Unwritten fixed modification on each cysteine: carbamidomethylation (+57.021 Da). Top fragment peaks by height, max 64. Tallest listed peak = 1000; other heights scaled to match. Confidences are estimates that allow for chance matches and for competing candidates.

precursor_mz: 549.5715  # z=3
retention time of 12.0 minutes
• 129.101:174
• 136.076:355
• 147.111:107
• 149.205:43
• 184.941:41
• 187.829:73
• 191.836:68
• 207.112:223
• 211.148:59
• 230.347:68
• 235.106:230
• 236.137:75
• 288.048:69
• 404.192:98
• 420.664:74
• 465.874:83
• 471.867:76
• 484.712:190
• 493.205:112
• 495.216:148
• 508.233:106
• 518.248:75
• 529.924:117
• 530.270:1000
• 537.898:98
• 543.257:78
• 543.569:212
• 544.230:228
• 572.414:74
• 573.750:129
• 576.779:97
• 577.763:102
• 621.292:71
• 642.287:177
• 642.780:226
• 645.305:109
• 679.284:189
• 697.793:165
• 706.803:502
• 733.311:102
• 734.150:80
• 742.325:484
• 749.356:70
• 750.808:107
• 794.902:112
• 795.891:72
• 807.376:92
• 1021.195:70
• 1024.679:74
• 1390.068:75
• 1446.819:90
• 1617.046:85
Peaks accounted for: y1 +K (147.111) | y4 +ACD (493.205) | y5 +W (679.284) | y6 +K (807.376) | y6(2+) (404.192) | y9(2+) +SHD (573.750) | y10(2+) +H (642.287) | y11(2+) +E (706.803) | y12(2+) +A (742.325) | y12(3+) (495.216) | b2 +YA (235.106) | b7(2+) (420.664) | b8(2+) +K (484.712) | y1-H2O (129.101) | y11-H2O(2+) (697.793) | y12-H2O(2+) (733.311) | a2 (207.112) | p-H2O(3+) (543.569) | imm Y (136.076)
Ranking: {"YAEHSHDKWACDK": 0.99}
Formula: C71H99N21O23S
Theoretical neutral mass: 1645.6943 Da
Precursor error: -1.0 ppm
Cleavages seen: 8 of 12
Measured neutral mass: 1645.693 Da
Order not fixed by the main ion series: S5-D7, A10-D12

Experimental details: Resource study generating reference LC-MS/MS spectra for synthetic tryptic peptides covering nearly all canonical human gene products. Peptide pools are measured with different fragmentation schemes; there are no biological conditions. Conditions of this sample: run type: standard. The fragmentation method was HCD. Origin: chemical peptide synthesis.